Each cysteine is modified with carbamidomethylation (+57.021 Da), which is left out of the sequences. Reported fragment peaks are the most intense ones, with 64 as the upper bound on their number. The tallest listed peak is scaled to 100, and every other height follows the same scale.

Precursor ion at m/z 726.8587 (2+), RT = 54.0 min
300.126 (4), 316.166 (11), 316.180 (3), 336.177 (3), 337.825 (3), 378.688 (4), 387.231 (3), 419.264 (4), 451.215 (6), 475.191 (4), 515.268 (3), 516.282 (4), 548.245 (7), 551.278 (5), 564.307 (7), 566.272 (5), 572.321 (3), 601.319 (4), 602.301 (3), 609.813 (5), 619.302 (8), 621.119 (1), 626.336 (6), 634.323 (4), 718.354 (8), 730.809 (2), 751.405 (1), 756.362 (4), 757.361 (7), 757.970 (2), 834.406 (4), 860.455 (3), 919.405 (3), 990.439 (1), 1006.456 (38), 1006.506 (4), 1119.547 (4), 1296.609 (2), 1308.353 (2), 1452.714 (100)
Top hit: FSVISYHSLEDR
Probability: 90%
Modified residues: none | Chemical formula: C65H97N17O21 | Precursor error: -1.1 ppm | Share of listed intensity explained: 69% | Bond coverage: 5 of 11 | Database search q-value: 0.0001 | Organism: Flavobacterium johnsoniae | Precursor neutral mass: 1451.703 Da | Order taken from the database: F1-S2, S5-Y6, S8-R12
Fragment ions:
300.126 4 ?
316.166 11 b3-H2O+
316.180 3 ?
336.177 3 ?
337.825 3 ?
378.688 4 y6++
387.231 3 ?
419.264 4 ?
451.215 6 y7-H2O++
475.191 4 internal-SYHS
515.268 3 ?
516.282 4 b5-H2O+
548.245 7 ?
551.278 5 y9-H2O++
564.307 7 ?
566.272 5 ?
572.321 3 ?
601.319 4 ?
602.301 3 ?
609.813 5 y10++
619.302 8 y5+
621.119 1 ?
626.336 6 ?
634.323 4 ?
718.354 8 precursor-NH3++
730.809 2 ?
751.405 1 ?
756.362 4 y6+
757.361 7 ?
757.970 2 ?
834.406 4 b7+
860.455 3 ?
919.405 3 ?
990.439 1 ?
1006.456 38 y8+
1006.506 4 ?
1119.547 4 y9+
1296.609 2 ?
1308.353 2 ?
1452.714 100 precursor+

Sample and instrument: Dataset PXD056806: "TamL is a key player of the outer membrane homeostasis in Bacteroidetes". The sample was prepared from Flavobacterium johnsoniae. Experimental condition: medium: CYE medium. Proteolysis: trypsin. Mass spectrometer used: timsTOF Pro.